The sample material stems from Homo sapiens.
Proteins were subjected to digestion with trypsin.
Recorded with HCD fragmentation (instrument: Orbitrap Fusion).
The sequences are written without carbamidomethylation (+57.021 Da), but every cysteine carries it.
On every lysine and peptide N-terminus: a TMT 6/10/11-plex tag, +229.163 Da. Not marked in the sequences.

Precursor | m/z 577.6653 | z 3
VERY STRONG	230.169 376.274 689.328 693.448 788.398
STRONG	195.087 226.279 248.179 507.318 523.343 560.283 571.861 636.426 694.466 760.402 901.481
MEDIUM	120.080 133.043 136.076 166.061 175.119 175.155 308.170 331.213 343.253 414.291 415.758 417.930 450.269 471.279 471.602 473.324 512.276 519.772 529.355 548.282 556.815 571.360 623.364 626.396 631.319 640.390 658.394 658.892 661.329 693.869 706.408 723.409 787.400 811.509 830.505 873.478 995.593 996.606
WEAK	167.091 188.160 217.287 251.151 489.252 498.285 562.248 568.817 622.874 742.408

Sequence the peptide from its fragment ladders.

The precursor m/z of 577.6653 at charge 3+ translates to a neutral mass of 1729.974 Da.

The y-ion series, read from the C-terminus, with a start of 19.018 (water plus a proton):
y1 376.274: +357.256 = K(+229.16)
y2 523.343: +147.069 = F
y3 636.426: +113.083 = L/I
y4 693.448: +57.022 = G
y5 830.505: +137.057 = H
Subtract the last y ion from the whole peptide (MH+): 900.48 = a gap of unknown composition

b series (read from the N-terminus; start 1.007, a proton):
b1 331.213: +330.206 = T with the terminal +229.16
b3 560.283: +229.070 = perhaps D + N (order unknown)
b4 689.328: +129.045 = E
b5 788.398: +99.070 = V
b6 901.481: +113.083 = L/I

Partial sequence: T[229.070]EVLHGLFK. Mass does not tell L from I, so L stands for either.

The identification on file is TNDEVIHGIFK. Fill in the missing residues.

229.070 = ND (calculated 229.070)
Total: 1729.977 Da calculated, 1729.974 Da from the precursor.

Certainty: high, 99%
Assigned peaks:
ion	m/z
b4	689.328
b5	788.398
y4	693.448
intact tag	230.169
y1	376.274
y2	523.343
b3	560.283
b6	901.481
int. HG	195.087
a5	760.402
y3	636.426
y5	830.505
a4	661.329
imm(F)	120.080
y5^2	415.758
int. IHG	308.170
b8^2	548.282
a6	873.478
b1	331.213
b7^2	519.772
int. HG-CO	167.091
int. IH	251.151